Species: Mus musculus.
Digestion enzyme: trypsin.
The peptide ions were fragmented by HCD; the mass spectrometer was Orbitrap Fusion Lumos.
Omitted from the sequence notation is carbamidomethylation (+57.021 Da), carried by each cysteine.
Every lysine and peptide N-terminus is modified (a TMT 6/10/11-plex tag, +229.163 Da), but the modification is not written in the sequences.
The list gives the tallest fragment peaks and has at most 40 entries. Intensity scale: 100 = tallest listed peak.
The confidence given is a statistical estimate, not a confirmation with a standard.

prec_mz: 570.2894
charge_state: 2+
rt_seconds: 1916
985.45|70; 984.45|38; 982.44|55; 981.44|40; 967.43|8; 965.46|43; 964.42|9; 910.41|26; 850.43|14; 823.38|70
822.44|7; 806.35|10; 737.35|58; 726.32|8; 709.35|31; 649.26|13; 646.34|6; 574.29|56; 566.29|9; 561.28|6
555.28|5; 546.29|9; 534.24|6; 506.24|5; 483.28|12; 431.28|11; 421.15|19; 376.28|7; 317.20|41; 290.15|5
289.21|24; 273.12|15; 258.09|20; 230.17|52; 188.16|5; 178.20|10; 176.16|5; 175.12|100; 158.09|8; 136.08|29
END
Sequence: SPCYIDR
Confidence: 99%
Calculated mass: 1138.5644 Da
Error: -0.1 ppm
Matched intensity: 68%
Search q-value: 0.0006
Explained peaks: {"y1": 175.12, "y2": 290.15, "y4": 566.29, "y5": 726.32, "y6": 823.38, "b1": 317.20, "b3": 574.29, "b4": 737.35, "b5": 850.43, "b6": 965.46, "y1-NH3": 158.09, "y2-NH3": 273.12, "y6-NH3": 806.35, "a1": 289.21, "a3": 546.29, "a4": 709.35, "a5": 822.44, "parent-H2O++": 561.28, "internal PC": 258.09, "internal PCY": 421.15, "internal PCYI": 534.24, "internal PCYID": 649.26, "Imm-Y": 136.08, "intact tag": 230.17}